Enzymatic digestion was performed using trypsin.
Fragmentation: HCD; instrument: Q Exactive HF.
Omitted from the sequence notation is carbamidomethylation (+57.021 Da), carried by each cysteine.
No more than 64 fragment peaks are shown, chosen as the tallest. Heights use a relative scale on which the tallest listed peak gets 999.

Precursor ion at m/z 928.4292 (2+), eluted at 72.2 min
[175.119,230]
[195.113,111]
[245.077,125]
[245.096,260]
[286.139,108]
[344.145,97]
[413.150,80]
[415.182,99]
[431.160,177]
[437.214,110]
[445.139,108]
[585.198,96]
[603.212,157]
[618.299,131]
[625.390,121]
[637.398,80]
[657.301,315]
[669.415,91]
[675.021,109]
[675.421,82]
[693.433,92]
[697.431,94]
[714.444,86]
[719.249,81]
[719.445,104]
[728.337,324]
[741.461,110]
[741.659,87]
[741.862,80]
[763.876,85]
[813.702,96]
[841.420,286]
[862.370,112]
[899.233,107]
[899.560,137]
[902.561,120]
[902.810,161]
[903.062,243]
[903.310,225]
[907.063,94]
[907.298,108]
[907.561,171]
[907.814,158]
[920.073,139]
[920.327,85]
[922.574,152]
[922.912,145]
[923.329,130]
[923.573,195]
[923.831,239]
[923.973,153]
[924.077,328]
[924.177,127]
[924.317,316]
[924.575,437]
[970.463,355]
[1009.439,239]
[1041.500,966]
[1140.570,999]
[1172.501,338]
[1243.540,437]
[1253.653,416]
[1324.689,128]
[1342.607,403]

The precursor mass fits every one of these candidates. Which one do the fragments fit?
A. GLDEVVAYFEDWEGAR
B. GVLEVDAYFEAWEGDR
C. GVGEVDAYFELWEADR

Answer: A, GLDEVVAYFEDWEGAR.

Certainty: very high
Labelled peaks: {"175.119": "y1", "618.299": "y5", "862.370": "y7", "1009.439": "y8", "1172.501": "y9", "1243.540": "y10", "1342.607": "y11", "286.139": "b3", "415.182": "b4"}